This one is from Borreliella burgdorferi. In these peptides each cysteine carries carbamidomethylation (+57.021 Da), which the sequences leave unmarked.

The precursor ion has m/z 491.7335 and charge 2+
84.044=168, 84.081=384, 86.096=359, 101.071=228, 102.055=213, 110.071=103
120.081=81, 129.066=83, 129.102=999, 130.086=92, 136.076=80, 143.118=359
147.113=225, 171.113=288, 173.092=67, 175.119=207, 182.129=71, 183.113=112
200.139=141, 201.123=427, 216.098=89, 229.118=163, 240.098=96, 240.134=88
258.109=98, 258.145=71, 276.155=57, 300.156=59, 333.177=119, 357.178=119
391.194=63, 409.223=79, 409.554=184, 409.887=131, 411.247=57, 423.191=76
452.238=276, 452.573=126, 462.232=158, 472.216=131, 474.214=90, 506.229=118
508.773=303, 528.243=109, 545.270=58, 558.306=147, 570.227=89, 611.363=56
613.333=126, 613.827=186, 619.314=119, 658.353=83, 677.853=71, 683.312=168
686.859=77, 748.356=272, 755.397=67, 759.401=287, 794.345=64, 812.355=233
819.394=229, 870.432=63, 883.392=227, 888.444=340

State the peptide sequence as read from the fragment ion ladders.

The precursor's neutral mass is 981.452 Da, given m/z 491.7335 and charge 2+.

y series from the C-terminal end, starting value H2O + H+ (19.018):
y1 147.113: +128.095 = K
y2 276.155: +129.042 = E
y3 423.191: +147.036 = M(+15.99)
y4 570.227: +147.036 = M(+15.99)
y5 683.312: +113.085 = L/I
y6 812.355: +129.043 = E
y7 883.392: +71.037 = A
From the final y ion to the whole peptide (MH+): 99.07 = V

b series, N-terminal residue first, counted from a proton (1.007):
b2 171.113: +170.106 = a mass that would fit A + V, or G + L/I
b3 300.156: +129.043 = E

So the match is VAEIM(+15.99)M(+15.99)EK, and its mass works out to 981.451 Da. The steps do not tell L from I, so the letters chosen there are not shown by the ladders.

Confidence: very strong, 99%
Matched peaks: immonium E-H2O (84.04) | immonium K-NH3 (84.08) | immonium L/I (86.10) | immonium E (102.06) | y1-H2O+ (129.10) | y1-NH3+ (130.09) | a2+ (143.12) | y1+ (147.11) | b2+ (171.11) | y2-H2O+ (258.15) | y2+ (276.16) | b3+ (300.16) | y3+ (423.19) | y4-CH4SO+ (506.23) | y4+ (570.23) | y5-CH4SO+ (619.31) | y5+ (683.31) | y6-CH4SO+ (748.36) | y6-H2O+ (794.35) | y6+ (812.36) | y7-CH4SO+ (819.39) | y7+ (883.39)